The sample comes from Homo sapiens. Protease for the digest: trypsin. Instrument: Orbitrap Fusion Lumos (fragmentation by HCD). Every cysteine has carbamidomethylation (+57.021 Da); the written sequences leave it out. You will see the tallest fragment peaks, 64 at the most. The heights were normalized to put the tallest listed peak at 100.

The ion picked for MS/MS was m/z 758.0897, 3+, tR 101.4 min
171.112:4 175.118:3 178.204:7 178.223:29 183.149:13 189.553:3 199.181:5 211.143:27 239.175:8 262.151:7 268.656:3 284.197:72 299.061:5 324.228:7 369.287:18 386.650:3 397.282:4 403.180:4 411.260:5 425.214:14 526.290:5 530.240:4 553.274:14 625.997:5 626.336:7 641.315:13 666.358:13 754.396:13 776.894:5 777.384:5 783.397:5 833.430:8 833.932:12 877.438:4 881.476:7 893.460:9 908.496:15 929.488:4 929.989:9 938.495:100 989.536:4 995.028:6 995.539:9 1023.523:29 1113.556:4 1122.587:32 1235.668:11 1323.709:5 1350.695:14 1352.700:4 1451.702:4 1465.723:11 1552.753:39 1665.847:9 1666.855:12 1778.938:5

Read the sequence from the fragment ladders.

Neutral precursor mass: 2271.247 Da, from m/z 758.0897 at charge 3+.

From a start of water plus a proton (19.018), the y ions read from the C-terminal end:
y1 175.118: +156.100 = R
y2 262.151: +87.033 = S
y3 425.214: +163.063 = Y
y4 553.274: +128.060 = Q
y5 666.358: +113.084 = L/I
y(n) 908.496: +242.138 = possibly E + L/I, or K + N (order not shown)
y(n) 1023.523: +115.027 = D
y(n) 1122.587: +99.064 = V
y(n) 1235.668: +113.081 = L/I
y(n) 1350.695: +115.027 = D
y(n) 1465.723: +115.028 = D
y(n) 1552.753: +87.030 = S
y(n) 1665.847: +113.094 = L/I
y(n) 1778.938: +113.091 = L/I
Taking the last y ion from MH+ leaves 493.32 = an unread stretch

With a proton (1.007) as the starting point, the b ladder from the N-terminus reads:
b2 171.112: +170.105 = possibly A + V, or G + L/I (order not shown)
b3 284.197: +113.085 = L/I
b4 397.282: +113.085 = L/I

From b 397.282, y 1778.938 and the neutral mass: 97.04 = P

What the steps support is [170.105]LLPLLSDDLVD[242.138]LQYSR; they leave the rest open. Mass does not tell L from I, so L stands for either.

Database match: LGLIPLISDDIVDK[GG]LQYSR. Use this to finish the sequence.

170.105 = LG (calculated 170.106)
242.138 = K[GG] (calculated 242.138)
The peptide's calculated mass is 2271.247 Da.

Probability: 0.99
Peaks accounted for: 938.50 y15(2+) | 284.20 b3 | 1552.75 y12 | 1122.59 y8 | 1023.52 y7 | 211.14 internal-IP | 369.29 a4 | 908.50 y6 | 425.21 y3 | 553.27 y4 | 1350.70 y10 | 666.36 y5 | 641.32 internal-PLISDD | 183.15 internal-IP-CO | 833.93 y13(2+) M+1 | 1666.86 y13 M+1 | 1235.67 y9 | 1465.72 y11 | 1665.85 y13 | 929.99 y15-NH3(2+) | 833.43 y13(2+) | 324.23 internal-LIP | 262.15 y2 | 995.03 y16(2+) | 411.26 internal-PLIS | 526.29 internal-PLISD | 1778.94 y14 | 776.89 y12(2+) | 171.11 b2 | 397.28 b4 | 929.49 y15-H2O(2+) | 175.12 y1